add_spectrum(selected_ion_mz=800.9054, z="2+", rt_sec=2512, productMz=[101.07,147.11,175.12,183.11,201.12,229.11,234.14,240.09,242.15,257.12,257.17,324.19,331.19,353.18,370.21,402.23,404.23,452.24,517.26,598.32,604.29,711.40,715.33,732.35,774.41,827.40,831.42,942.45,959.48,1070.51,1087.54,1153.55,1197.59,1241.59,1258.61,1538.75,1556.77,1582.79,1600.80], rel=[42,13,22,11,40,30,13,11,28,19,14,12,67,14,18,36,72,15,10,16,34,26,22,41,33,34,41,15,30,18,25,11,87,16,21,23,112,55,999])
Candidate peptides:
- TLQPLHDLAADAASR, carrying a sodium ion in place of a proton (+21.982 Da) at an undetermined site, tentative, 40%
Observed mass: 1599.796 Da
Interpreted peaks: prec = 1600.80, b11 = 1197.59, y4 = 404.23, immonium Q = 101.07, b7 = 827.40, y8 = 774.41, y1 = 175.12, y12 = 1258.61, y12-NH3 = 1241.59

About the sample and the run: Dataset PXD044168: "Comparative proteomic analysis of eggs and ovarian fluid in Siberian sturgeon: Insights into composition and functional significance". Organism(s): Acipenser baerii. For digestion, trypsin was used. Source instrument: Orbitrap Exploris 480.